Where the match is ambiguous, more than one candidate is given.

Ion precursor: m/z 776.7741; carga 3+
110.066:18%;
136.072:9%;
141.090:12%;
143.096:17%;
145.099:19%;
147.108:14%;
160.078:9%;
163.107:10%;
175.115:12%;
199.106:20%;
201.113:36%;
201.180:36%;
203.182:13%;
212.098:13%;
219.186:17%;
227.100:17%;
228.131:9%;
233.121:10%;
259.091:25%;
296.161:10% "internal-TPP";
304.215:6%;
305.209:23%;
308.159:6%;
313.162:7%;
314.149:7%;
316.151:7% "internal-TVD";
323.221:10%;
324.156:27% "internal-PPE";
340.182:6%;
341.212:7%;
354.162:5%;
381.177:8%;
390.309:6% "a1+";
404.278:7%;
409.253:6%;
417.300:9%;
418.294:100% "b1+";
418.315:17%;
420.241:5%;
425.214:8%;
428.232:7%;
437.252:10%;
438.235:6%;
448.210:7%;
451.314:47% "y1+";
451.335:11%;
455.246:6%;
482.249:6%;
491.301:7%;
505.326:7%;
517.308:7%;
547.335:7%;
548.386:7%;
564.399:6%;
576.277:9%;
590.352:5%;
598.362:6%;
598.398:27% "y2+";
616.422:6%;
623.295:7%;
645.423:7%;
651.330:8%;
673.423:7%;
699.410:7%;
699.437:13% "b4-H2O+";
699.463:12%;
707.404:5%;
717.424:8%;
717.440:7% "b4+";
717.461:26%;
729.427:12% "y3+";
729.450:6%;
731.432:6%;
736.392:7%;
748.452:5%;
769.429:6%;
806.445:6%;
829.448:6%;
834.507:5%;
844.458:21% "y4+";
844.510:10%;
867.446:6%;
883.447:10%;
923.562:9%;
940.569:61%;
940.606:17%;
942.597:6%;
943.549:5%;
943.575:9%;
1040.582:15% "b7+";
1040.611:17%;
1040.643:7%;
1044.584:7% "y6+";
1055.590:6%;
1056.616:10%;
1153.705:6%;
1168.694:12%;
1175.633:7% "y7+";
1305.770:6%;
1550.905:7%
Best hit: [+304.2054]-LPTTPPEIMTVDMFK[+304.2054] (near certain)
Modifications: an iTRAQ 8-plex tag on the N-terminus and an iTRAQ 8-plex tag on K15
Elemental formula: C92[13C]14H174N22[15N]2O29S2
Monoisotopic mass: 2327.2730 Da
Precursor error: +11.8 ppm
Cleavages seen: 9 of 14
Precursor neutral mass: 2327.300 Da
Stretches of unproven order: P2-T4, P5-E7, T10-V11

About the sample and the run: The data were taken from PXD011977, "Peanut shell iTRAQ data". The sample analysed here came from Arachis hypogaea. Sample details: run type: fraction series; material: shell; extract: high-pH reversed-phase peptide fraction; itraq channels: mixed treatment conditions. Digested with trypsin. Measurements were performed with TripleTOF 5600 as the instrument.